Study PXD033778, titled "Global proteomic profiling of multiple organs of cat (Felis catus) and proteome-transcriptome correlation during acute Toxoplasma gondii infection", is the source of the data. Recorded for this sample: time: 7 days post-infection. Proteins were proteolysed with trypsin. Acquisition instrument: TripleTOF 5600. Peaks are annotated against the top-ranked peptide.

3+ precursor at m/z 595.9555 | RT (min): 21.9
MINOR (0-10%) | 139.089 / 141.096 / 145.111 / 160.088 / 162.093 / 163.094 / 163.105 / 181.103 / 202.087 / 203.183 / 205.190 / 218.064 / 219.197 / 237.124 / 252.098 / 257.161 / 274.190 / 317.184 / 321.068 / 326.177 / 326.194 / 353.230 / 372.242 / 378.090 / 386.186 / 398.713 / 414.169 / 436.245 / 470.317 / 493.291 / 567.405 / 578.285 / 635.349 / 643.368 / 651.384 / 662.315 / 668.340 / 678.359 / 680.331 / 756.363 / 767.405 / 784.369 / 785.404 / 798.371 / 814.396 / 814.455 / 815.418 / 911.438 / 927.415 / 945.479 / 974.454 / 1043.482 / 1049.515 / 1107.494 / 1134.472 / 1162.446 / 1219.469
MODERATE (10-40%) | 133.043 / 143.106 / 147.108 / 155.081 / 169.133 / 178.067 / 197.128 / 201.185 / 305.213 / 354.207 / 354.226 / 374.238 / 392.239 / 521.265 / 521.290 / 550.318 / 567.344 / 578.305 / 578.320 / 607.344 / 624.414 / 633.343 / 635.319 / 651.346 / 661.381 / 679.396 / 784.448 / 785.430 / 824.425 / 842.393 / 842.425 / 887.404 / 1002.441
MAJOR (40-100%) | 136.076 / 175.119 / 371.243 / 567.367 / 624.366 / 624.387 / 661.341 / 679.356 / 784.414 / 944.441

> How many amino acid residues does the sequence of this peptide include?
It has 13 residues.

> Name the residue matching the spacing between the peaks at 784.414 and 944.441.
The separation is 160.027, consistent with cysteine (C) with carbamidomethylation at residue mass 160.031.

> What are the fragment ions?
y(1) +R (175.119); y(2) +V (274.190); y(3) +P (371.243); y(4) +V (470.317); y(5) +P (567.367); y(6) +G (624.387); y(7) +C[+57.0215] (784.414); y(8) +C[+57.0215] (944.441); y(9) +Y (1107.494); b(1) +[+304.2054]-S (392.239); b(2) +E (521.290); b(3) +G (578.305); b(4) +T (679.356); b(5) +Y (842.425); b(6) +C[+57.0215] (1002.441); y(2)-NH3 (257.161); y(3)-H2O (353.230); y(3)-NH3 (354.207); y(6)-NH3 (607.344); y(8)-NH3 (927.415); b(4)-H2O (661.341); b(5)-H2O (824.425); a(2) (493.291); a(3) (550.318); a(6) (974.454); int. GP (155.081); int. PV-CO (169.133); int. PV (197.128); int. C[+57.0215]C[+57.0215] (321.068); int. C[+57.0215]C[+57.0215]G (378.090); imm(C(cam)) (133.043); imm(Y) (136.076); whole tag (305.213)

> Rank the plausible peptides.
[+304.2054]-SEGTYC[+57.0215]C[+57.0215]GPVPVR
Confidence: 0.99

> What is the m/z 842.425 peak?
The ion b(5) accounts for m/z 842.425: the first 5 residues (SEGTY), charge 1+.